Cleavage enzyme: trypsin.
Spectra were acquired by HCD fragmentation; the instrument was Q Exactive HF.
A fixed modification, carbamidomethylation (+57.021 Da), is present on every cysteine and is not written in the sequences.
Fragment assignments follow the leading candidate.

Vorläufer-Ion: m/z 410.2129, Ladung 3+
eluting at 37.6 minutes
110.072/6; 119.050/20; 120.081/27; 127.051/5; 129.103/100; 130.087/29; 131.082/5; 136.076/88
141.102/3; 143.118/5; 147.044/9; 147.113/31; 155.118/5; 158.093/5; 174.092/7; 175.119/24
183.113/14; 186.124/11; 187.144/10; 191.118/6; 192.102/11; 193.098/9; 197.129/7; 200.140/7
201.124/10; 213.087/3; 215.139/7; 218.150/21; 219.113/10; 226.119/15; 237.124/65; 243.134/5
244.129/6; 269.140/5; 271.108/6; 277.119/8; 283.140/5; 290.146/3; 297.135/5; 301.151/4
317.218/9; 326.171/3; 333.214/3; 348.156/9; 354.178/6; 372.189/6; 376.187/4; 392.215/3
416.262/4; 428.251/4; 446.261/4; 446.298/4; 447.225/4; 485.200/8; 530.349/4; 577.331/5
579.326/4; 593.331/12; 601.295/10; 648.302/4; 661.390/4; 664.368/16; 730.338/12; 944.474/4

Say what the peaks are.
147.113 = y1 +K | 218.150 = y2 +A | 317.218 = y3 +V | 446.261 = y4 +E | 593.331 = y5 +F | 664.368 = y6 +A | 129.103 = y1-H2O | 130.087 = y1-NH3 | 200.140 = y2-H2O | 201.124 = y2-NH3 | 428.251 = y4-H2O | 237.124 = a2 | 191.118 = internal AF-CO | 219.113 = internal AF | 244.129 = internal DK | 277.119 = internal FE | 301.151 = internal GDK | 348.156 = internal AFE | 372.189 = internal GDKA | 376.187 = internal FEV | 447.225 = internal AFEV | 120.081 = imm(F) | 136.076 = imm(Y)

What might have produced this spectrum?
1. TYGDKAFEVAK	99%

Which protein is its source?
Glycerol-3-phosphate dehydrogenase, mitochondrial (Gpd2, Q64521), residues 500 to 510.

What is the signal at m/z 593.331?
Ion: y5. m/z: 593.331. Corresponds to the last 5 residues (FEVAK), charge 1+.

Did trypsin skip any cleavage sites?
1, C-terminal to K5.